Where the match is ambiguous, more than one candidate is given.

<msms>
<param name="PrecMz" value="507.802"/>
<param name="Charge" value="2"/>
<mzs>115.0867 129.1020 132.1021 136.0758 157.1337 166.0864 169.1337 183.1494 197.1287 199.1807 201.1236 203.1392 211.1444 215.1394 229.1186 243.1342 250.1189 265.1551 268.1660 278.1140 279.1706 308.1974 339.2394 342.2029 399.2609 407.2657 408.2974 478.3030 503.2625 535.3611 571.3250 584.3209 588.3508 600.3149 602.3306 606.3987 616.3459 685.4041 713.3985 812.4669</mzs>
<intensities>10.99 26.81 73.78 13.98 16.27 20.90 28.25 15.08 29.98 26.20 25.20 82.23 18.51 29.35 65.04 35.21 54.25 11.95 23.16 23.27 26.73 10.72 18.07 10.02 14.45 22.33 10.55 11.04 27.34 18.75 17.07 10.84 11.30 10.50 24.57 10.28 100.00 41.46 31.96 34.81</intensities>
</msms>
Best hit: NYKPLPVAL
Probability: 0.99
Mods: none
Theoretical neutral mass: 1013.5910 Da
Explained intensity: 63%
Bond coverage: 6 of 8
Source protein: Probable ornithine aminotransferase, mitochondrial (oatr-1, Q18040)
Position in protein: 35-43
Peptide ends: one end was not made by the enzyme
Stretches of unproven order: N1-Y2, K3-P4
Labelled peaks: 616.3459 = b5; 203.1392 = y2; 132.1021 = y1; 250.1189 = a2; 685.4041 = a6; 812.4669 = b7; 713.3985 = b6; 197.1287 = PV internal; 169.1337 = PV-CO internal; 503.2625 = b4; 278.1140 = b2; 268.1660 = PVA internal; 407.2657 = PLPV internal; 211.1444 = PL internal; 339.2394 = KPL internal; 183.1494 = PL-CO internal; 399.2609 = y4; 136.0758 = immonium Y; 588.3508 = a5; 478.3030 = PLPVA internal; 308.1974 = PLP internal

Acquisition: The sample derives from Caenorhabditis elegans. Enzyme used for proteolysis: chymotrypsin.